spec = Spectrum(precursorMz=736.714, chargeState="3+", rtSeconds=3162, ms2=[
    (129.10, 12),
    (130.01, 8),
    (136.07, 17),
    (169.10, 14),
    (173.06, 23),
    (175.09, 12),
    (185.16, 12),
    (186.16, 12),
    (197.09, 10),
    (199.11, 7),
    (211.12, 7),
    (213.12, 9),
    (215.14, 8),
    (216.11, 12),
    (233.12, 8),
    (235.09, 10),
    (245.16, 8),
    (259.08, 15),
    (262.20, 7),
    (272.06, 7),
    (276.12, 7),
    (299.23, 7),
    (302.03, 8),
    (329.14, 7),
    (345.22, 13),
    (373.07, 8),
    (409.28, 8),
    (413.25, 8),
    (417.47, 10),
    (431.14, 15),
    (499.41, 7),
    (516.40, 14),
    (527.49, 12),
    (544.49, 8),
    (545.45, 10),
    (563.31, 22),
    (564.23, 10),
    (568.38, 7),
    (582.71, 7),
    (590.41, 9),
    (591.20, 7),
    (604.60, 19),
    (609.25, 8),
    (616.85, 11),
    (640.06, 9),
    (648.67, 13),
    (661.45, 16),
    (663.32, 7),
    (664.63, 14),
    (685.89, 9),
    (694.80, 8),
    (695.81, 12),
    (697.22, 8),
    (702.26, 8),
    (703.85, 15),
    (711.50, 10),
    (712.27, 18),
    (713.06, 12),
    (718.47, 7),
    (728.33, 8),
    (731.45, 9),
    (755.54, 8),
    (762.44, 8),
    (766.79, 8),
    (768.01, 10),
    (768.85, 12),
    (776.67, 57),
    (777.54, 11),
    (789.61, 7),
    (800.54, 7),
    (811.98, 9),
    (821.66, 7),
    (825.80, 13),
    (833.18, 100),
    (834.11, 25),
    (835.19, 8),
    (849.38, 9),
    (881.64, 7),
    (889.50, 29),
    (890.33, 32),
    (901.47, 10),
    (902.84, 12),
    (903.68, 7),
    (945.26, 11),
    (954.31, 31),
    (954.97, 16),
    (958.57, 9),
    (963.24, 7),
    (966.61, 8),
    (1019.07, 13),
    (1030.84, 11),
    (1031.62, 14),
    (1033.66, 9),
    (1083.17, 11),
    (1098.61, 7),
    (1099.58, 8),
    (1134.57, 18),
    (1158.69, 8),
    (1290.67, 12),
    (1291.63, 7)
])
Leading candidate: GDEEIIETGRYEILTEGRK
Reliability: 99%
Formula: C94H154N26O35; Calculated mass: 2207.1070 Da; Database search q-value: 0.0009; Protein's organism: Homo sapiens; Order not fixed by the main ion series: G1-D2, E7-T8, G9-L14, E16-R18
Annotated peaks: 245.16 = y_4^2, 590.41 = y_5, 661.45 = y_11^2, 776.67 = y_13^2, 833.18 = y_14^2, 889.50 = y_15^2, 954.31 = y_16^2, 173.06 = b_2, 302.03 = b_3, 431.14 = b_4, 1031.62 = b_18^2, 129.10 = y_1-H2O, 413.25 = b_4-H2O, 136.07 = Y immonium

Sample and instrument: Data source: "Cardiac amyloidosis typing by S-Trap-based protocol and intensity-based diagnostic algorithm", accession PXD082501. organism=Homo sapiens. Digestion protease: trypsin. How were the spectra acquired? On Orbitrap Fusion, using HCD. Expect fragment mass errors of up to 0.5 m/z.